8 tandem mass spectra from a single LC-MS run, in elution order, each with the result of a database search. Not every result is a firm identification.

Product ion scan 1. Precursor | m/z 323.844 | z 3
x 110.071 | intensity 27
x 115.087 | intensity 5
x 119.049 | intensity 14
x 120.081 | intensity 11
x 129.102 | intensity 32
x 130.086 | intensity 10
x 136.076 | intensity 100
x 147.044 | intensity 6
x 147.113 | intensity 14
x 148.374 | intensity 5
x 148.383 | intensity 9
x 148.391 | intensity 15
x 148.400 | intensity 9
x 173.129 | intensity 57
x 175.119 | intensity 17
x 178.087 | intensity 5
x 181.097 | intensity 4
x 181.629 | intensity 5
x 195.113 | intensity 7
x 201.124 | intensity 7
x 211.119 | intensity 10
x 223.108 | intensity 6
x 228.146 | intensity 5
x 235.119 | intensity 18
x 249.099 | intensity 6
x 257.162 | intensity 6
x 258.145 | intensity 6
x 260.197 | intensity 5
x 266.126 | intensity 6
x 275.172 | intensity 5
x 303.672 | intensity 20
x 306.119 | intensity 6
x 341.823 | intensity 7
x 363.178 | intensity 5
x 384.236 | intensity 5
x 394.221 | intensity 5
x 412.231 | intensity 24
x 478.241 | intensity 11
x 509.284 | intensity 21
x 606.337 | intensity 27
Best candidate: YSLPPHQK
Confidence: high, 99%
PTMs: none | Stretches of unproven order: Y1-L3
Identified fragments:
- 147.11: y1
- 275.17: y2
- 412.23: y3
- 509.28: y4
- 606.34: y5
- 303.67: y5^2
- 129.10: y1-H2O
- 130.09: y1-NH3
- 257.16: y2-H2O
- 258.15: y2-NH3
- 394.22: y3-H2O
- 223.11: a2
- 173.13: internal SL-CO
- 195.11: internal PP
- 201.12: internal SL
- 235.12: internal PH
- 266.13: internal HQ
- 363.18: internal PHQ
- 110.07: imm. H
- 136.08: imm. Y

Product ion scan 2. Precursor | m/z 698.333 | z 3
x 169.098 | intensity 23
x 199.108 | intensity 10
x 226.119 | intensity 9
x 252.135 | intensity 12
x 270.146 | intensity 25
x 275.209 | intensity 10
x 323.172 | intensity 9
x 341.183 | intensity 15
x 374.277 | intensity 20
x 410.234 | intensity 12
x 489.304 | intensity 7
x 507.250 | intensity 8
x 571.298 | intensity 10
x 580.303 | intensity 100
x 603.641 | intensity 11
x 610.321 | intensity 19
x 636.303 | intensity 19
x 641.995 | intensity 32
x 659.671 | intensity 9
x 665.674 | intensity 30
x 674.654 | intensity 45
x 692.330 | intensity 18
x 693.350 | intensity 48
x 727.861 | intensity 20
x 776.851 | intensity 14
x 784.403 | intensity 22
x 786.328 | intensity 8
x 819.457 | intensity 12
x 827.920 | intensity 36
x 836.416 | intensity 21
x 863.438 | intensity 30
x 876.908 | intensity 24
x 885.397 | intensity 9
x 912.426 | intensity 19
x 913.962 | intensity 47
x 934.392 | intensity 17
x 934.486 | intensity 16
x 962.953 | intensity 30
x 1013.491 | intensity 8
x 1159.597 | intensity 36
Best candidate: APTASLS(ph)PEPQDSKDDVKK
Confidence: high, 99%
PTMs: phosphorylation on S7 | Stretches of unproven order: S5-L6, P8-E9, P10-Q11, S13-D15
Identified fragments:
- 275.21: y2
- 374.28: y3
- 489.30: y4
- 819.46: y7
- 410.23: y7^2
- 934.49: y8
- 1159.60: y10
- 580.30: y10^2
- 693.35: y12^2
- 776.85: y13^2
- 876.91: y15^2
- 912.43: y16^2
- 962.95: y17^2
- 674.65: y18^3
- 169.10: b2
- 270.15: b3
- 341.18: b4
- 934.39: b9
- 571.30: y10-H2O^2
- 727.86: y13-H3PO4^2
- 784.40: y14-H3PO4^2
- 827.92: y15-H3PO4^2
- 863.44: y16-H3PO4^2
- 913.96: y17-H3PO4^2
- 252.14: b3-H2O
- 323.17: b4-H2O
- 610.32: b7-H3PO4
- 836.42: b9-H3PO4
- 665.67: prec-H3PO4^3
- 692.33: prec-H2O^3
- 199.11: internal PT
- 226.12: internal PQ

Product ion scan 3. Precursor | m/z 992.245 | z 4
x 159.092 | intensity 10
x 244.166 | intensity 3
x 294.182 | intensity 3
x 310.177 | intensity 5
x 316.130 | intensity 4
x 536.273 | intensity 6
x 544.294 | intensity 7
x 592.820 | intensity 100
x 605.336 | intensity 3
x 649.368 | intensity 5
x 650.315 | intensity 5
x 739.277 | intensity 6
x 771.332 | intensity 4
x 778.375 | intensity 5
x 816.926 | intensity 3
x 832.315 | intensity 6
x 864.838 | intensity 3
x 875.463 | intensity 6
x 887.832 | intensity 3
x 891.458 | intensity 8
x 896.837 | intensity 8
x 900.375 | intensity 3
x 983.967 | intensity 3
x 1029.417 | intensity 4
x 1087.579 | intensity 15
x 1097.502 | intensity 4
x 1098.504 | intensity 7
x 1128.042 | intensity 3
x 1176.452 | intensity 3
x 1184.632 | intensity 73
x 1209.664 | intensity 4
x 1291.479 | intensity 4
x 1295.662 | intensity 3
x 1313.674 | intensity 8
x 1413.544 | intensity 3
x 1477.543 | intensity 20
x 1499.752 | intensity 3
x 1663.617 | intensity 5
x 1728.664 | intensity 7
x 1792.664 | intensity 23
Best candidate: KVEPPAC(cam)IATAETEKEEEELPTSSEPFGLHIDSVPK as its M+1 isotope
Confidence: low, 55%
Also possible: none of these (low, 45%)
Identified fragments:
- 244.17: y2
- 1209.66: y11
- 605.34: y11^2
- 1128.04: b20^2

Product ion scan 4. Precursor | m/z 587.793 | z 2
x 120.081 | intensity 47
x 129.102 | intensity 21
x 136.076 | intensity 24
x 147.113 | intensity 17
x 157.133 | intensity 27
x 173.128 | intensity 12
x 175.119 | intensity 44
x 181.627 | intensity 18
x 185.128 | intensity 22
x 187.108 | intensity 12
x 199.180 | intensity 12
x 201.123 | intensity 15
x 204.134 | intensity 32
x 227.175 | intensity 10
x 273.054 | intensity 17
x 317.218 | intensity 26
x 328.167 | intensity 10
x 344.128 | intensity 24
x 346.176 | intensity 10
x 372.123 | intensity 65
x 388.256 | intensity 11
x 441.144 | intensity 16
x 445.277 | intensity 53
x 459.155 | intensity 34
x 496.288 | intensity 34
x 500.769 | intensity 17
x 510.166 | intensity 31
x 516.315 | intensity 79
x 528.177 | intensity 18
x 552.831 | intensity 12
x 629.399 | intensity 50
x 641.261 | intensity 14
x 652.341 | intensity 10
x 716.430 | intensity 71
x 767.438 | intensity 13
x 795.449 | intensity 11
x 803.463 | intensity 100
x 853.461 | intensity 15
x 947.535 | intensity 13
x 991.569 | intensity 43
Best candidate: C(pyrocam)EVSSLAGALGK
Confidence: medium, 75%
Also possible: none of these (very low, 25%)
Identified fragments:
- 147.11: y1
- 204.13: y2
- 317.22: y3
- 388.26: y4
- 445.28: y5
- 516.32: y6
- 629.40: y7
- 716.43: y8
- 803.46: y9
- 273.05: b2
- 372.12: b3
- 459.16: b4
- 129.10: y1-H2O
- 187.11: y2-NH3
- 441.14: b4-H2O
- 528.18: b5-H2O
- 641.26: b6-H2O
- 344.13: a3
- 157.13: internal LA-CO
- 173.13: internal SL-CO
- 185.13: internal LA
- 201.12: internal SL

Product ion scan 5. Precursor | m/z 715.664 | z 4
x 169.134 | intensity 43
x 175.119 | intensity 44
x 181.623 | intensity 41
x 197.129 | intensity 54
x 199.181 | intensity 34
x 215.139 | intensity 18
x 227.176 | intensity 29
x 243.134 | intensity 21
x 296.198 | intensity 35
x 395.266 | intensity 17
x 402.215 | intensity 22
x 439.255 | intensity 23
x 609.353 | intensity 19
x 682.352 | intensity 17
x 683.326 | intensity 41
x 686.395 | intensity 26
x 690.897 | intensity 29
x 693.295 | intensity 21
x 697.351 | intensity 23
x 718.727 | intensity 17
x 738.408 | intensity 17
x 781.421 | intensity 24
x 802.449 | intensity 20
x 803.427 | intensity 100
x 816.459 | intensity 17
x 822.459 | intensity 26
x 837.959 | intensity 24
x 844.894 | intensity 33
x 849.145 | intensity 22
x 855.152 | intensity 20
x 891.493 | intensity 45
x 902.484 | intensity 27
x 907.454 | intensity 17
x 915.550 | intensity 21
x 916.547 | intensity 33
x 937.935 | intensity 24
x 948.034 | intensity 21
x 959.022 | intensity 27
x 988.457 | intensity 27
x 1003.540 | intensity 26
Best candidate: VPVVVLEDILTTKPLHTSLPTTSLER as its M+1 isotope
Confidence: fairly high, 90%
PTMs: none | Stretches of unproven order: V1-P2, V5-I9, T11-T17, S18-L19, P20-E25
Identified fragments:
- 175.12: y1
- 803.43: y7
- 402.22: y7^2
- 1003.54: y9
- 891.49: y16^2
- 948.03: y17^2
- 855.15: y23^3
- 197.13: b2
- 296.20: b3
- 395.27: b4
- 169.13: a2

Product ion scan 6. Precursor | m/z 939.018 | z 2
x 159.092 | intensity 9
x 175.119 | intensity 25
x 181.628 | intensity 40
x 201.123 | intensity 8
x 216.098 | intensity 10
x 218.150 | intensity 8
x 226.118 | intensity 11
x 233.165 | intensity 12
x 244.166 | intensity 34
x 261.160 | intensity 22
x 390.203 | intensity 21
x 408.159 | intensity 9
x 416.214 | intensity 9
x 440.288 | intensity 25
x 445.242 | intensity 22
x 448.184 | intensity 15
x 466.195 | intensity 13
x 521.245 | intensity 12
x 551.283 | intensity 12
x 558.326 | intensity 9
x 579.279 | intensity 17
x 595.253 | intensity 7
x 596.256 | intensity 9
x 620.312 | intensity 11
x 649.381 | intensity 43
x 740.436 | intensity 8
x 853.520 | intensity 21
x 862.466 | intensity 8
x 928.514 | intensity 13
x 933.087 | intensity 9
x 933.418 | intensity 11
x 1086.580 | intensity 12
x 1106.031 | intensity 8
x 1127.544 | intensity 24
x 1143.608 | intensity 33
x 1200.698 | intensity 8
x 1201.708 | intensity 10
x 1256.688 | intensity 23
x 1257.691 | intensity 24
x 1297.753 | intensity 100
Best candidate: YSSQLPPLTAFILPSGGK as its M+1 isotope
Confidence: fairly high, 90%
PTMs: none | Stretches of unproven order: Y1-Q4, P7-I12, P14-S15, G16-K18
Identified fragments:
- 261.16: y3
- 445.24: y5
- 558.33: y6
- 1200.70: y12
- 1297.75: y13
- 649.38: y13^2
- 466.20: b4
- 579.28: b5
- 448.18: b4-H2O
- 551.28: a5
- 416.21: internal SSQL
- 1201.71: y12 iso1

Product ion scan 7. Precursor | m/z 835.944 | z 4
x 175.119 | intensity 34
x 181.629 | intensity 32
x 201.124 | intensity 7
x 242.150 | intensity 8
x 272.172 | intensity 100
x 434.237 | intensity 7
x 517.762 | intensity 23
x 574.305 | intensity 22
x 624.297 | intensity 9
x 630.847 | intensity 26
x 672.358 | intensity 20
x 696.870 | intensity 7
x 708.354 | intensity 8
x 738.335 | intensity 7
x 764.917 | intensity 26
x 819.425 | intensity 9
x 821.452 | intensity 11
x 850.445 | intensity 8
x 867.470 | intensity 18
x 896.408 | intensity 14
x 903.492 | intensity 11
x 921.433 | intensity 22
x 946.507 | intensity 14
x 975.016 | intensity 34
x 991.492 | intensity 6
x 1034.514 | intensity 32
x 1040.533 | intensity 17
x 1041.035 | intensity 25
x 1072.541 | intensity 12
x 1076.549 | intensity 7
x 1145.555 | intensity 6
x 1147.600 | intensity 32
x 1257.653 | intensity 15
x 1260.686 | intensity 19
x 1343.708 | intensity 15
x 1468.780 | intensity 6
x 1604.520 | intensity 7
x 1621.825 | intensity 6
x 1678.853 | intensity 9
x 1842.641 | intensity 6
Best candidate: SPLGGPDPAELLLMGSYLGKPGPPQPALAQDPR as its M+1 isotope
Confidence: fairly high, 90%
PTMs: none | Stretches of unproven order: S1-D7, P8-E10, S16-Y17, G19-K20, P21-Q25, P26-D31
Identified fragments:
- 175.12: y1
- 272.17: y2
- 867.47: y8
- 434.24: y8^2
- 1343.71: y13
- 672.36: y13^2
- 764.92: y15^2
- 821.45: y16^2
- 946.51: y18^2
- 975.02: y19^2
- 1040.53: y20^2
- 624.30: b7
- 921.43: b10
- 1034.51: b11
- 1147.60: b12
- 1260.69: b13
- 850.45: y8-NH3
- 1041.04: y20^2 iso1

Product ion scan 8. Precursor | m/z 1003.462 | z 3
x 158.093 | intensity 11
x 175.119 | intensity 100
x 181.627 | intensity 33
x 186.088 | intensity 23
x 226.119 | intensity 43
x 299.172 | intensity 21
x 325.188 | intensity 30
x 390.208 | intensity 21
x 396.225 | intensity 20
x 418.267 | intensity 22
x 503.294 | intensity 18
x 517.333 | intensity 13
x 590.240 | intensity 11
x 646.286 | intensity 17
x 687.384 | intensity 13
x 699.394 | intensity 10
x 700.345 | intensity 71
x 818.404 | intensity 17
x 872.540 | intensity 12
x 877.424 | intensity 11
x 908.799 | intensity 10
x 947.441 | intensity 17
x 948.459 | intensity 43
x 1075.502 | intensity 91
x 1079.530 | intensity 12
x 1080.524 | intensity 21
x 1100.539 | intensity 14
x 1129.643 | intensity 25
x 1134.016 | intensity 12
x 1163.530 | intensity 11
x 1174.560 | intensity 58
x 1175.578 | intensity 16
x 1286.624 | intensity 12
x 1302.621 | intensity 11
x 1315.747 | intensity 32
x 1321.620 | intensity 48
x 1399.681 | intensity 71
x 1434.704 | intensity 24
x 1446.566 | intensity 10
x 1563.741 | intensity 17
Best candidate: NAISEMISWMNAMEPQVAGEDAELSQR as its M+1 isotope
Confidence: high, 98%
PTMs: none | Stretches of unproven order: N1-A2, S4-M6, I7-M10, N11-E14, A18-G19, D21-E23, S25-Q26
Identified fragments:
- 175.12: y1
- 390.21: y3
- 503.29: y4
- 818.40: y7
- 947.44: y8
- 1075.50: y10
- 1174.56: y11
- 1302.62: y12
- 1399.68: y13
- 700.35: y13^2
- 186.09: b2
- 299.17: b3
- 646.29: b6
- 1163.53: b10
- 158.09: a2
- 226.12: internal PQ
- 325.19: internal PQV
- 396.23: internal PQVA

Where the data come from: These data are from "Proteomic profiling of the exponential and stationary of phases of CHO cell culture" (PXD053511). Organism: Cricetulus griseus. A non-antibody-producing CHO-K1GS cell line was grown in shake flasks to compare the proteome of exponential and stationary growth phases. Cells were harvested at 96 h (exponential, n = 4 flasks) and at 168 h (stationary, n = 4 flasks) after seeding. Sample details: strain: CHO-K1GS (non-antibody producing); material: cell pellet; medium: CD FortiCHO with 4 mM L-glutamine; treatment: cycloheximide before harvest; dose: 100 µg/ml for 5 min; time: 96 h (exponential phase). Digestion of the proteins employed trypsin. The instrument was Orbitrap Eclipse, and the fragmentation method was HCD.